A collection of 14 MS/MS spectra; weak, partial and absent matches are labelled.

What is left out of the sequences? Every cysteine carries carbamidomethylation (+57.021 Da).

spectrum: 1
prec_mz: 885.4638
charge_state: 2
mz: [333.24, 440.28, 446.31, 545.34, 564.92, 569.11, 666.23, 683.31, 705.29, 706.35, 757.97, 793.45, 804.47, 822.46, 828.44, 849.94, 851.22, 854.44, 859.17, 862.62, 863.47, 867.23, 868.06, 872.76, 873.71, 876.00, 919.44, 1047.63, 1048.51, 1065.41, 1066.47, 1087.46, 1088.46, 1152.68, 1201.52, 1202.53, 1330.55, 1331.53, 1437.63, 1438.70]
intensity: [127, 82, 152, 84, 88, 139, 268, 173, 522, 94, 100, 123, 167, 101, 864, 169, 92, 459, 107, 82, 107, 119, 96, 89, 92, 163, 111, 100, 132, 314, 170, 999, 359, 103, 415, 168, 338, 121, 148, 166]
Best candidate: unidentified

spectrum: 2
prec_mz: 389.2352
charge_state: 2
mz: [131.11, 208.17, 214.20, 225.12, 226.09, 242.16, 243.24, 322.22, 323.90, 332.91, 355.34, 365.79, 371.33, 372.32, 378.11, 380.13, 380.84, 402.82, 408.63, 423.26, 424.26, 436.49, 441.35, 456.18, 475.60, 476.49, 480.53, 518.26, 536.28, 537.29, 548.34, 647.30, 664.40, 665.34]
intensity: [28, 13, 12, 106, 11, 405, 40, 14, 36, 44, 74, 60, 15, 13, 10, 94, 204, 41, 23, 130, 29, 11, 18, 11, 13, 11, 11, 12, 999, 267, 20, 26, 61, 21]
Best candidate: no peptide assigned

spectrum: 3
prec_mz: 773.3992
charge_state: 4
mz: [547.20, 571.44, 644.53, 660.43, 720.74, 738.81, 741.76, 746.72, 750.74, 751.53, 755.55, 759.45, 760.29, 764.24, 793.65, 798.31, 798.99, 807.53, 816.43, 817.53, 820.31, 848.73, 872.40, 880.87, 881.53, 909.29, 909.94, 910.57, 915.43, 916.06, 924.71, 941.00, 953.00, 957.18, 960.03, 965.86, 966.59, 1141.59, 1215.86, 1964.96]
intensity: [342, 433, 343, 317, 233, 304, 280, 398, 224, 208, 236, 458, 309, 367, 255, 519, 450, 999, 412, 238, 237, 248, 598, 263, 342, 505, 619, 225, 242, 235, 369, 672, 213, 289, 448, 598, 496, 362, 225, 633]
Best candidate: AGATNEESLHFLETIFSTPDLGVLALESK as its M+1 isotope
Estimated confidence: 90%
Modified residues: none | Formula: C138H217N33O47
Fragment annotation:
547.20 y5
660.43 y6 +L
759.45 y7 +V
816.43 y8 +G
1141.59 y11 +PDL
571.44 y11++
738.81 y14++ +FST
910.57 y17++ +ETI
750.74 b14++
807.53 b15++ +I
880.87 b16++ +F
924.71 b17++ +S
1215.86 b23++
741.76 b14-H2O++
915.43 b17-H2O++
817.53 y8 isotope

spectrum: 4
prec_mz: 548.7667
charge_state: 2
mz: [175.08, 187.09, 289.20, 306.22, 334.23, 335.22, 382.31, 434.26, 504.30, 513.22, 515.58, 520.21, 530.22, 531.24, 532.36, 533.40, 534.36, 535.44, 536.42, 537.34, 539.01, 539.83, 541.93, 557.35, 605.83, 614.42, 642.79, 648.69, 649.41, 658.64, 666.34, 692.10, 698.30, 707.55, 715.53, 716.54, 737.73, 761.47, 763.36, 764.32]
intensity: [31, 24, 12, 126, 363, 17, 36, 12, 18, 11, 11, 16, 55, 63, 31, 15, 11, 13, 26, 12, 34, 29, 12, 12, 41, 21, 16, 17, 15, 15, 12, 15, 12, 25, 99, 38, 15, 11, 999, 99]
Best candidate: unknown

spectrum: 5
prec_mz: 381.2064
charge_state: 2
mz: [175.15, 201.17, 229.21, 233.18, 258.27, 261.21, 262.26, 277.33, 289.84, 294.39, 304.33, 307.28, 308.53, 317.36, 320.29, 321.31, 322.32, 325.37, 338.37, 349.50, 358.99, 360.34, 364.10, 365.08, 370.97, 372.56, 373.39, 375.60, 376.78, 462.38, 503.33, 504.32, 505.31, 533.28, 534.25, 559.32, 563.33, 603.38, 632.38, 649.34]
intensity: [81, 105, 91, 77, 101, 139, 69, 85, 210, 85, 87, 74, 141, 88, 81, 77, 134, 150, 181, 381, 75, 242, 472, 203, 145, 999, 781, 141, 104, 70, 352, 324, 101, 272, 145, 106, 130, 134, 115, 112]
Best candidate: no confident match

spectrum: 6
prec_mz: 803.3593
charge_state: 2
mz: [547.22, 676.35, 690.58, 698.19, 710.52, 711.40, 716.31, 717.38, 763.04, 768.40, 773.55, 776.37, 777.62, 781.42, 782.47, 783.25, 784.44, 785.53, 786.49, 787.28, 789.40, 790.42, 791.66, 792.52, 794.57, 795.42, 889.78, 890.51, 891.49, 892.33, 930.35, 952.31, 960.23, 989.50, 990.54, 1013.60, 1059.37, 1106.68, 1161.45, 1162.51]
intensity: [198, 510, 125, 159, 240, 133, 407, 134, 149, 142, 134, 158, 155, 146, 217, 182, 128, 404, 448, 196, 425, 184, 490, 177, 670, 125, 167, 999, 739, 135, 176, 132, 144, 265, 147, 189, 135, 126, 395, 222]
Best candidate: not identified

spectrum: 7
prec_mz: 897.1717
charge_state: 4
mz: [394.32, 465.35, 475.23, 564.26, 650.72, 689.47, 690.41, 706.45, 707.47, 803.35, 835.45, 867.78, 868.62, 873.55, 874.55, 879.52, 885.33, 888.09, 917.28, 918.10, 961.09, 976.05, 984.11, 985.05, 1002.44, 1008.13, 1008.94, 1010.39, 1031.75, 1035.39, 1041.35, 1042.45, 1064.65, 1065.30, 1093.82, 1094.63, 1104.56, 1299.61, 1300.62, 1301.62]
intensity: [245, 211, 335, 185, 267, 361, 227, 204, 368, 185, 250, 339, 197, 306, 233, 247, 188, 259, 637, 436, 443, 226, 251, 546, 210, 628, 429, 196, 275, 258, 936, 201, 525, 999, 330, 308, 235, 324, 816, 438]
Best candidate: none found

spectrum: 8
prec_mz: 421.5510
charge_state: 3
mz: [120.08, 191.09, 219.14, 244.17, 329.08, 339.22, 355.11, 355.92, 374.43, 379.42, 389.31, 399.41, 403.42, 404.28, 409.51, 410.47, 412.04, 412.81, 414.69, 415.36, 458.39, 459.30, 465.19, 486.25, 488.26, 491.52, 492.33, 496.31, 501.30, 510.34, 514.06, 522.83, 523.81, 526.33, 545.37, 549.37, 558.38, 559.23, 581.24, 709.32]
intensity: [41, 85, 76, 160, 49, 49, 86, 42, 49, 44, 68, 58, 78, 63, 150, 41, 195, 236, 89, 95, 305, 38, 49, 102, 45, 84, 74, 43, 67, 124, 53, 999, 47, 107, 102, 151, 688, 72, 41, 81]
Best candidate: no confident match

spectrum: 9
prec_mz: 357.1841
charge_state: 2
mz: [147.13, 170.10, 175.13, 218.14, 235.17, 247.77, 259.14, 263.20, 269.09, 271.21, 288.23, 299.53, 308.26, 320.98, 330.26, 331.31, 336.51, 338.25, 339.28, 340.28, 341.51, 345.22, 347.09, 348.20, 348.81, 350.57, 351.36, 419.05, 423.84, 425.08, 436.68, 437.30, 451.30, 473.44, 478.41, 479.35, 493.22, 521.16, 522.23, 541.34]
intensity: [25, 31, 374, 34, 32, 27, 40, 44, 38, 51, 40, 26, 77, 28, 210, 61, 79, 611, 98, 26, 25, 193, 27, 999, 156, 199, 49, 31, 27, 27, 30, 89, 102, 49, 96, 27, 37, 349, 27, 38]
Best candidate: unidentified

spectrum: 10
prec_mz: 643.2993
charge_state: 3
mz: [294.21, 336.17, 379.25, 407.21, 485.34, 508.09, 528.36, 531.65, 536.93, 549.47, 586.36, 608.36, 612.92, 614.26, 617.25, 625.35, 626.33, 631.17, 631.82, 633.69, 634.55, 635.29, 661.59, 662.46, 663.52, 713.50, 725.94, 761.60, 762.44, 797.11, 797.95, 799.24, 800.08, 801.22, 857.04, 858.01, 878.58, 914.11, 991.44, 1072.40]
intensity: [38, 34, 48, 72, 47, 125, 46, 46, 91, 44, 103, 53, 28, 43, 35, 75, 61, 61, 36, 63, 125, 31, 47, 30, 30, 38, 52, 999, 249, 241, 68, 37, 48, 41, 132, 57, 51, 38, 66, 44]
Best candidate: none found

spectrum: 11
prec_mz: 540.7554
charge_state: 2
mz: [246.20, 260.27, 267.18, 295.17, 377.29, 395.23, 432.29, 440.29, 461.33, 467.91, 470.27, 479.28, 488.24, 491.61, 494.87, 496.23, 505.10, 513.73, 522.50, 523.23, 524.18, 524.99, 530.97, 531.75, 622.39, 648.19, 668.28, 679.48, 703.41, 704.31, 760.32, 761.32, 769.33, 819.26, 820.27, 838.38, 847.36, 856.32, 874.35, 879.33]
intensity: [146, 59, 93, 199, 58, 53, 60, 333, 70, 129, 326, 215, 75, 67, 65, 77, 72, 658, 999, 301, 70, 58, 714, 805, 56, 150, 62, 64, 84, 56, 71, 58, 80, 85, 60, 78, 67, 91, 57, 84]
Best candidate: unknown

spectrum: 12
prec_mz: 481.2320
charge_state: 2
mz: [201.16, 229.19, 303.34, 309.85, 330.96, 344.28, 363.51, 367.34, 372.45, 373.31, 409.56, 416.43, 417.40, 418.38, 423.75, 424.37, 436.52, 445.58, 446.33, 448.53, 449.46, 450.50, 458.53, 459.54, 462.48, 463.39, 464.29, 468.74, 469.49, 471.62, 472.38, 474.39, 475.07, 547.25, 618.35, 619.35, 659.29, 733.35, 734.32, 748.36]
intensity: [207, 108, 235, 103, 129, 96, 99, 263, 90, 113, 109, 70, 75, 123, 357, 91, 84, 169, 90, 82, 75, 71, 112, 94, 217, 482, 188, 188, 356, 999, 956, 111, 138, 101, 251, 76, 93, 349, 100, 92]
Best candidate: DLDAEDRK
Estimated confidence: 95%
Modified residues: none | Formula: C38H64N12O17 | Precursor error: -1.9 ppm
Fragment annotation:
303.34 y2 +RK
418.38 y3 +D
547.25 y4 +E
618.35 y5 +A
309.85 y5++
733.35 y6 +D
367.34 y6++
423.75 y7++ +L
229.19 b2 +DL
344.28 b3 +D
659.29 b6 +AED
201.16 a2
619.35 y5 isotope
734.32 y6 isotope

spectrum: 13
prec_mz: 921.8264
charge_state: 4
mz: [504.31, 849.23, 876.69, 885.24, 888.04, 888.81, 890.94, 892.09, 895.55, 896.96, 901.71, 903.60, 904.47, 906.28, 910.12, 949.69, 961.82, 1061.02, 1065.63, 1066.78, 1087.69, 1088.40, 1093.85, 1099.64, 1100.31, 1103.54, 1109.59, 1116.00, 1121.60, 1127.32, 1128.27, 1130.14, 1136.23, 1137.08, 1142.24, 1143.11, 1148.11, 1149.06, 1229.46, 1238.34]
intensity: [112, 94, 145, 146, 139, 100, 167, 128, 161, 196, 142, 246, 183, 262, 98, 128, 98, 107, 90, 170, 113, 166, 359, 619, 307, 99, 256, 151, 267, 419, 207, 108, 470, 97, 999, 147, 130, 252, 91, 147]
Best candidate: not identified

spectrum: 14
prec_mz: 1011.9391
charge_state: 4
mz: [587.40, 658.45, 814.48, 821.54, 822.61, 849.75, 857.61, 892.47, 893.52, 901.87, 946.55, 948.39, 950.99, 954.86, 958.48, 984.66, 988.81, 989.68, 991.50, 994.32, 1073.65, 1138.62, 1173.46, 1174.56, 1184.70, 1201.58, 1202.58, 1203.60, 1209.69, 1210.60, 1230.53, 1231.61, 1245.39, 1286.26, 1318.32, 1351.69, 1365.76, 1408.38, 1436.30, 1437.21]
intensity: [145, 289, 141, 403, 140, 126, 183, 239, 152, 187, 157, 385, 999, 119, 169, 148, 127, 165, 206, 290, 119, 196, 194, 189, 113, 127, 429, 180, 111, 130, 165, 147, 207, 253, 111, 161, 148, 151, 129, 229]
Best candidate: no confident match

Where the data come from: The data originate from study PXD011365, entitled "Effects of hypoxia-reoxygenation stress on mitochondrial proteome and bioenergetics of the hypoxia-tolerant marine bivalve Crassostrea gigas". Taxon: Magallana gigas. For digestion, trypsin was used. Fragment masses are of low resolution, good to about 0.5 m/z.